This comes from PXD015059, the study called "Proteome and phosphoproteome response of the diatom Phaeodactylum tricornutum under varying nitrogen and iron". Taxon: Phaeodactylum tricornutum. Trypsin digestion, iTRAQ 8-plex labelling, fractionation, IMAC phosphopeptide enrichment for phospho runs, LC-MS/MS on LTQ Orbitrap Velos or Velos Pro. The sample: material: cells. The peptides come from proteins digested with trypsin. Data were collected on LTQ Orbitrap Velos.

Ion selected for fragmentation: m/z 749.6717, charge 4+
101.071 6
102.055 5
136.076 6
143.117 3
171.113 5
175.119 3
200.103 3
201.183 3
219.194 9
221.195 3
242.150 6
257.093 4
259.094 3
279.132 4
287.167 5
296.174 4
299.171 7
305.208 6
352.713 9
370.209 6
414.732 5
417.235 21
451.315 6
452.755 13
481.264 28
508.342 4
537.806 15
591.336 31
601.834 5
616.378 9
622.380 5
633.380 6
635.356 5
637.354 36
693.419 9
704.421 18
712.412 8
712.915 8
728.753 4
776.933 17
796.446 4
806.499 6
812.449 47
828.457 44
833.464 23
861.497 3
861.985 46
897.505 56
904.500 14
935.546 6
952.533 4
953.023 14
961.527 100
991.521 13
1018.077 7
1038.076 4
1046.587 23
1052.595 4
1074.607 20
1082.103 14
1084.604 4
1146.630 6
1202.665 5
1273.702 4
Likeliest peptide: (itraq8)-GTQLEAGLQAVAEK(itraq8)YPDTLGAVR
Match confidence: 0.99
Calculated monoisotopic mass: 2994.6600 Da; Precursor error: -0.8 ppm; Intensity explained: 74%; Protein match: acetylornithine transaminase (PHATRDRAFT_50577, B7GEJ6); Species: Phaeodactylum tricornutum; Precursor neutral mass: 2994.658 Da
Marked peaks:
101.07	imm. Q
102.06	imm. E
136.08	imm. Y
143.12	int GL-CO
171.11	int GL
175.12	y1
200.10	int QA
242.15	int QL
299.17	int GLQ
370.21	int AGLQ
414.73	y8 2+
591.34	b3
616.38	y6
693.42	int K(itraq8)YP
704.42	b4
712.41	y10 2+
712.92	y10 2+ isotope
776.93	y11 2+
796.45	int AEK(itraq8)Y
812.45	y12 2+
828.46	y8
833.46	b5
861.99	y13 2+
897.51	y14 2+
904.50	b6
952.53	y15-H2O 2+
953.02	y15-NH3 2+
961.53	b7
991.52	y9
1018.08	y16 2+
1038.08	y17-NH3 2+
1046.59	y17 2+
1074.61	b8
1082.10	y18 2+
1084.60	b15 2+
1146.63	y19 2+
1202.67	b9
1273.70	b10